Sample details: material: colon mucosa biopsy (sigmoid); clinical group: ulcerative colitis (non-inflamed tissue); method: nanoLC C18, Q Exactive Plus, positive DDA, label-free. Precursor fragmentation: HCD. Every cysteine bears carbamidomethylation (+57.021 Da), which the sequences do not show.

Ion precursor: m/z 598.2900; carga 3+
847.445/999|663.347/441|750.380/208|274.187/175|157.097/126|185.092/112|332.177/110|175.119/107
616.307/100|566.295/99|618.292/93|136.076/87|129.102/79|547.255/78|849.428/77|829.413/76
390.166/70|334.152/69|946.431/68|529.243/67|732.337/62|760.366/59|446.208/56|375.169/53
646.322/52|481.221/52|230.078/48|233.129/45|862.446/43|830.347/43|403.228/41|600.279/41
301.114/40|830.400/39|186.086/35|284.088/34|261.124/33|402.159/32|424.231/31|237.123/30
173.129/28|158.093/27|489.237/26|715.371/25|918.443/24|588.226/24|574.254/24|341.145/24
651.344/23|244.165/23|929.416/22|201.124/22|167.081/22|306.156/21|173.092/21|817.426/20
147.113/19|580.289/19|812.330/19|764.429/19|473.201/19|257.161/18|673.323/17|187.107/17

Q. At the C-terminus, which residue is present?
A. That is arginine (R).

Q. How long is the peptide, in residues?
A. 16 residues in total.

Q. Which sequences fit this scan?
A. KMDATANDVPSPYEVR 99%

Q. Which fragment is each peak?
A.
136.076: imm Y
157.097: int(PS-CO)
158.093: y1-NH3
167.081: int(PS-H2O)
173.092: int(AT)
175.119: y1
185.092: int(PS)
186.086: int(AN)
230.078: int(ND)
233.129: int(PY-CO)
257.161: y2-NH3
261.124: int(PY)
274.187: y2
301.114: int(AND)
332.177: y5^2
375.169: b3
390.166: int(PYE)
402.159: int(TAND)
403.228: y3
446.208: b4
489.237: int(PYEV)
529.243: b5-H2O
547.255: b5
566.295: y4
574.254: int(PSPYE)
600.279: b6-H2O
618.292: b6
646.322: y5-NH3
663.347: y5
673.323: int(PSPYEV)
732.337: b7
750.380: y6
829.413: y7-H2O
830.400: y7-NH3
946.431: b9

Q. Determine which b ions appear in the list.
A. b3, b4, b5, b6, b7 and b9.

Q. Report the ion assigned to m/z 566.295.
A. At m/z 566.295: y4, corresponding to the last 4 residues (YEVR), charge 1+.

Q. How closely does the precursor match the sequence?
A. From the calculated m/z, 598.2893, an error of +1.1 ppm follows.